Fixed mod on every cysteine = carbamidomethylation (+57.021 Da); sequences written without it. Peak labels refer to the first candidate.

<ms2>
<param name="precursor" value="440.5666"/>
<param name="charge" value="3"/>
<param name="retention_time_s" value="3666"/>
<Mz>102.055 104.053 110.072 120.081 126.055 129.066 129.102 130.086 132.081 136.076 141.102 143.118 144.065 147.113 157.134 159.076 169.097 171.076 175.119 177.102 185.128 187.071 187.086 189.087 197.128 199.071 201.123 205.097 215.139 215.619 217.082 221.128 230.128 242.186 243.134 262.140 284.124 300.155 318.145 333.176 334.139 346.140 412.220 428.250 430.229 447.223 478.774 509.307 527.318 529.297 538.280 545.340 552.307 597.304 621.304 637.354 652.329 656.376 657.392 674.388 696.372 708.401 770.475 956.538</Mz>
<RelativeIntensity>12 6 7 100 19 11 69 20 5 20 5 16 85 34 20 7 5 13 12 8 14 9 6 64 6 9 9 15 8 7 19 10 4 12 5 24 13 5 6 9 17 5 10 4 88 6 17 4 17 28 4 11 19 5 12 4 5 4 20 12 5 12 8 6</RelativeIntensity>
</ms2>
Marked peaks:
147.113,y(1)
262.140,y(2)
333.176,y(3)
430.229,y(4)
215.619,y(4)++
529.297,y(5)
657.392,y(6)
770.475,y(7)
956.538,y(9)
478.774,y(9)++
552.307,y(10)++
217.082,b(2)
129.102,y(1)-H2O
130.086,y(1)-NH3
412.220,y(4)-H2O
199.071,b(2)-H2O
346.140,b(3)-H2O
189.087,a(2)
141.102,int PA-CO
159.076,int GE-CO
169.097,int PA
177.102,int FG-CO
187.071,int GE
197.128,int VP
205.097,int FG
215.139,int EL-CO
242.186,int LK
243.134,int EL
284.124,int PAD
300.155,int GEL
334.139,int FGE
428.250,int GELK
447.223,int FGEL
102.055,Imm-E
120.081,Imm-F
Top hit: DTFGELKVPADK
Estimated confidence: very high
Modifications: none; Explained intensity: 66%; Protein: Fumarate hydratase, mitochondrial (fh, A0A8P4K5Y6); Position in protein: 44-55; Measured neutral mass: 1318.678 Da; Order not shown by the fragments: D1-T2, G4-E5

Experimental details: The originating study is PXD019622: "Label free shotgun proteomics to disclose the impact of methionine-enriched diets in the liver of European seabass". Taxon: Dicentrarchus labrax. Conditions of this sample: material: liver; time: 85 days of feeding. Peptides were produced with trypsin as the protease. MS used: Q Exactive.